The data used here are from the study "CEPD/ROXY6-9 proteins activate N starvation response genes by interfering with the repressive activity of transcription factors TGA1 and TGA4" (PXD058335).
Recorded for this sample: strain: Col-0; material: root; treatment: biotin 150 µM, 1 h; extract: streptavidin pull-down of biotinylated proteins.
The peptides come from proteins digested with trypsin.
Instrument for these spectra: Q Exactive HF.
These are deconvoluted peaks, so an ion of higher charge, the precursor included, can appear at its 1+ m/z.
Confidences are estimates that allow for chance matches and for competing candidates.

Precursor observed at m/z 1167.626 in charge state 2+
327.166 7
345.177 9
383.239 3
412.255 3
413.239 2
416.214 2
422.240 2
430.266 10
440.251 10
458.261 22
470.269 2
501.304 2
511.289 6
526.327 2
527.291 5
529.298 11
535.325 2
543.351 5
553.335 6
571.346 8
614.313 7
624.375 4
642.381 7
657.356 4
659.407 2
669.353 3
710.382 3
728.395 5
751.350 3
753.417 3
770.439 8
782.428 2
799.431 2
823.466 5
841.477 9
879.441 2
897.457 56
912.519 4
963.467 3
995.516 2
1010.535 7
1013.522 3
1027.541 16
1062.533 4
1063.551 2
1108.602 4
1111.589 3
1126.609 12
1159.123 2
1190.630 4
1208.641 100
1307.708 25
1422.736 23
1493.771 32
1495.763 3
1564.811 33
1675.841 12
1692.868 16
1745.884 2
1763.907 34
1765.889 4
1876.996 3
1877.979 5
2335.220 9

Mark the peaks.
y11 = 1208.641; y8 = 897.457; y17 = 1763.907; y15 = 1564.811; y14 = 1493.771; y12 = 1307.708; y13 = 1422.736; b5 = 458.261; b11 = 1027.541; y16 = 1692.868; y16-NH3 = 1675.841; b12 = 1126.609; b5-H2O = 440.251; a5 = 430.266; b4 = 345.177; b9 = 841.477; b6 = 571.346; b8 = 770.439; y9 = 1010.535; b4-H2O = 327.166; b7 = 642.381; b6-H2O = 553.335; a6 = 543.351; y5 = 527.291; b9-H2O = 823.466; b12-H2O = 1108.602; y11-H2O = 1190.630; b10 = 912.519; b7-H2O = 624.375; y18 = 1876.996; y10 = 1111.589; y3 = 383.239; b8-NH3 = 753.417; y8-H2O = 879.441; y17-H2O = 1745.884; y4 = 470.269

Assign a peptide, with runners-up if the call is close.
1) IGSSLIAQAADVPTLPWSGSHVK: confident

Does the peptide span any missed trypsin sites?
Missed cleavages: none.